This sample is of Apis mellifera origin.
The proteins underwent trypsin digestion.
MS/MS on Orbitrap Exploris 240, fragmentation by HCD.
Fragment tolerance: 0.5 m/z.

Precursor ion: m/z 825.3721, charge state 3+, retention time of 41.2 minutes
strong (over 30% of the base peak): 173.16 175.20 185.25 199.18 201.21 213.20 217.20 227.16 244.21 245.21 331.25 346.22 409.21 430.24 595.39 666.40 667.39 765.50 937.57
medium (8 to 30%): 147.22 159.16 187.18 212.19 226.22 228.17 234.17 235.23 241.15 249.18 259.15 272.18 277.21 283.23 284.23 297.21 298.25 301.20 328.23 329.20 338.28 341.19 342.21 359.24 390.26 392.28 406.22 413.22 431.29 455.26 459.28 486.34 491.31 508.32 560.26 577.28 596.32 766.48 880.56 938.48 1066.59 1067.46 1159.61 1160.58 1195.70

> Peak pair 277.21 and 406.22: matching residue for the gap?
The separation is 129.01, consistent with glutamate (E) at residue mass 129.04.

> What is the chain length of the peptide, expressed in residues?
It has 22 residues.

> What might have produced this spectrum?
1. FEEGNPFISEEEEGDVASVAYR (confidence 99%)

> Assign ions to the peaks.
ion	m/z
y6	666.40
y5	595.39
y9	937.57
y3	409.21
y7	765.50
y6 isotope	667.39
y1	175.20
y10	1066.59
b2-H2O	259.15
y5 isotope	596.32
y4	508.32
y7 isotope	766.48
b2	277.21
y8	880.56
y9 isotope	938.48
b5	577.28
y10 isotope	1067.46
b5-NH3	560.26
a2	249.18
y2	338.28
y11	1195.70
y3-NH3	392.28
y4-NH3	491.31
b3	406.22

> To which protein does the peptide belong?
Eukaryotic translation initiation factor 3 subunit D (409550, A0A7M7GRD1), residues 353 to 374.

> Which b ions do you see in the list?
b2, b3 and b5.

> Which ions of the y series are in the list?
y1, y2, y3, y4, y5, y6, y7, y8, y9, y10 and y11.